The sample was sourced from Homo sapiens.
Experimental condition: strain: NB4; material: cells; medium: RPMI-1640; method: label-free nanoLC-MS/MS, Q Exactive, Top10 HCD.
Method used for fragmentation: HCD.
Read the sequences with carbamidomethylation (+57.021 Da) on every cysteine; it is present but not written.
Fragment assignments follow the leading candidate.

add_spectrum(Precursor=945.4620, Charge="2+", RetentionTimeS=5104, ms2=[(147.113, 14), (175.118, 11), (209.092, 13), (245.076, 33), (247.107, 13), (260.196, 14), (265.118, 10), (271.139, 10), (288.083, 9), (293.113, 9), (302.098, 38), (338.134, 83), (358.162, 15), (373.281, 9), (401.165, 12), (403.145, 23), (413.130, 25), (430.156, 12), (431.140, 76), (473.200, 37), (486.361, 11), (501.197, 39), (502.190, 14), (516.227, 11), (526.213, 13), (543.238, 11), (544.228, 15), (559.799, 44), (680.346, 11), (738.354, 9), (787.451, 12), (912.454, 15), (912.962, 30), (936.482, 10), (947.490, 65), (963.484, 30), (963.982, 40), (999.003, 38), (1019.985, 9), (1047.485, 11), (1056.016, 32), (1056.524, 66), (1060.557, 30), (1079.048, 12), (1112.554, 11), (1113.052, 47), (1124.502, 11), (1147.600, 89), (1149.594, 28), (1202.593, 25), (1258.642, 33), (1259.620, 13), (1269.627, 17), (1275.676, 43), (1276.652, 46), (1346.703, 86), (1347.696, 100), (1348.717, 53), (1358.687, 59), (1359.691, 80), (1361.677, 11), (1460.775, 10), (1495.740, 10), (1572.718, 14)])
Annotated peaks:
147.113: y1 +K
260.196: y2 +I
373.281: y3 +I
486.361: y4 +L
787.451: y7 +GED
947.490: y8 +C
1060.557: y9 +L
1147.600: y10 +S
1275.676: y11 +Q
1346.703: y12 +A
302.098: b3 +ADD
431.140: b4 +Q[+0.9840]
544.228: b5 +I
1258.642: y11-NH3
413.130: b4-H2O
526.213: b5-H2O
403.145: a4
516.227: a5
358.162: internal DQ[+0.9840]I
1347.696: y12 iso1
Putative peptide: ADDQ[+0.9840]IAQSLCGEDLIIK (confidence 0.85) or ADDQIAQ[+0.9840]SLCGEDLIIK (confidence 0.10)
Too few site-determining ions to place the modification firmly.
Mods: deamidation on Q4 | Formula: C79H132N20O31S | Precursor error: +0.3 ppm | Source protein: TAR DNA-binding protein 43 (TARDBP, Q13148) | Residues: 235-251 | Observed mass: 1888.909 Da